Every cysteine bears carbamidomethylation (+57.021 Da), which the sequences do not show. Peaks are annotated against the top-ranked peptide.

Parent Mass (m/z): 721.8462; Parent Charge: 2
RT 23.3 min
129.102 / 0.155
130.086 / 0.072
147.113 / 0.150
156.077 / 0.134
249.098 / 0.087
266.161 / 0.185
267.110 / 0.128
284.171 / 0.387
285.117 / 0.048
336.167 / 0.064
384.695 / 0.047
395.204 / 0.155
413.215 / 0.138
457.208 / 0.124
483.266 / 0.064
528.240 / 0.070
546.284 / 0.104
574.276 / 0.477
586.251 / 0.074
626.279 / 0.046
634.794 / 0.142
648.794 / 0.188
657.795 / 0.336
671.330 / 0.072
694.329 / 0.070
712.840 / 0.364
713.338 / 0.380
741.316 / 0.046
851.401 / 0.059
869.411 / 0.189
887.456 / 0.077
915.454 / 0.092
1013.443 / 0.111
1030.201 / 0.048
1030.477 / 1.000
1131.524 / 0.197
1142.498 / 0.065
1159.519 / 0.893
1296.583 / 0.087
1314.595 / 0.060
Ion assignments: 147.113 y1, 284.171 y2, 413.215 y3, 528.240 y4, 869.411 y7, 574.276 b5, 671.330 b6, 336.167 b6^2, 384.695 b7^2, 915.454 b8, 1030.477 b9, 1159.519 b10, 1296.583 b11, 648.794 b11^2, 129.102 y1-H2O, 130.086 y1-NH3, 266.161 y2-H2O, 395.204 y3-H2O, 851.401 y7-H2O, 634.794 y11-H2O^2, 1013.443 b9-NH3, 1142.498 b10-NH3, 546.284 a5, 887.456 a8, 1131.524 a10, 712.840 parent-H2O^2, 713.338 parent-NH3^2, 249.098 internal EH-H2O, 267.110 internal EH, 457.208 internal PPFD, 586.251 internal PPFDE
First choice: RVTGCPPFDEHK (prob. 0.99)
Elemental formula: C62H95N19O19S
Precursor mass error: +0.4 ppm
Bonds covered: 7 of 11
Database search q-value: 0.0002
Species: Homo sapiens
Measured neutral mass: 1441.678 Da
Residues whose order the peaks leave open: R1-C5

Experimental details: The sample was obtained from Homo sapiens. Experimental condition: material: L-PRF conditioned medium; extract: conditioned medium, 3 kDa ultrafiltration. The digesting enzyme was trypsin. The fragmentation method was HCD, and the measurements were made on LTQ Orbitrap Elite.